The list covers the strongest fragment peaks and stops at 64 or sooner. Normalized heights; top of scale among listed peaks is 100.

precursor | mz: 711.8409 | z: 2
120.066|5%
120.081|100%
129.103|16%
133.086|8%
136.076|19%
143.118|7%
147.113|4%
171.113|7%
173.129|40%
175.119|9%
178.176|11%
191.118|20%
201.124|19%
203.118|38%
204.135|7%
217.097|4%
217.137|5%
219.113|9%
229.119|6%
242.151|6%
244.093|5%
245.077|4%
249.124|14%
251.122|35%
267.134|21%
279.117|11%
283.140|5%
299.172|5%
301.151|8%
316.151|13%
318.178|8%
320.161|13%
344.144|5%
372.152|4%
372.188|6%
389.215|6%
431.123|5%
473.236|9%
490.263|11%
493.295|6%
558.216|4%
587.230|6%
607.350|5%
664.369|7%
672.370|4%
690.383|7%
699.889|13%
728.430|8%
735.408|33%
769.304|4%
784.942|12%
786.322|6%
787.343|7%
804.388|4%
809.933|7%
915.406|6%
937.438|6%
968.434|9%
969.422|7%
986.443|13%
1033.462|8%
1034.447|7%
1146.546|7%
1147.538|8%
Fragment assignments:
120.066,y(1)
267.134,y(2)
201.124,b(2)
316.151,b(3)
787.343,b(7)
915.406,b(8)
986.443,b(9)
249.124,y(2)-18
320.161,y(3)-18
490.263,y(5)-18
968.434,b(9)-18
969.422,b(9)-17
173.129,a(2)
242.151,int(AVA)
299.172,int(QAV)
344.144,int(DLD)
372.152,int(NEQ)
389.215,int(AVAF)
120.081,immonium F
Likeliest peptide: TVDLDNEQAVAFT
P(correct): 99%
Modifications: none
Chemical formula: C61H95N15O24
Calculated monoisotopic mass: 1421.6674 Da
Intensity explained: 42%
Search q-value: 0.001
Observed mass: 1421.667 Da

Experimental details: The enzyme used for digestion was trypsin. The spectra come from Orbitrap Fusion Lumos, and fragmentation was by HCD.